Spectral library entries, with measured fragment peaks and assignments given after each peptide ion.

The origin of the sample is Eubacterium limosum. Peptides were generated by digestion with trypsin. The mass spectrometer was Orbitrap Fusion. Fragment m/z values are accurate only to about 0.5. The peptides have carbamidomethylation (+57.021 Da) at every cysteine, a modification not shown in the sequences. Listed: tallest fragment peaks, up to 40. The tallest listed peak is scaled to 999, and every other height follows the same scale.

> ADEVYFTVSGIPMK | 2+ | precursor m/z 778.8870
375.19	848 y3,
376.15	69 y3 13C,
387.25	45 a4,
488.42	84 y4,
545.14	107 y5,
599.06	65,
620.42	553,
624.48	227,
632.40	61 y6,
726.74	51,
737.59	111,
738.59	132,
743.58	579 y13++,
744.36	868,
749.69	46,
752.34	89,
757.48	63,
758.41	70,
769.62	121,
770.56	80,
848.60	44,
938.80	66,
939.67	89,
979.60	58 y9,
989.64	57,
994.51	42 b9-H2O,
1012.51	50 b9,
1053.88	70,
1054.60	58,
1088.59	135,
1095.28	49,
1142.76	88 y10,
1154.66	57 a11,
1164.65	267 b11-H2O,
1165.67	145 b11-H2O 13C,
1169.66	48,
1182.62	999 b11,
1183.60	514 b11 13C,
1239.82	171,
1410.78	45 b13
Confidence in the match: secure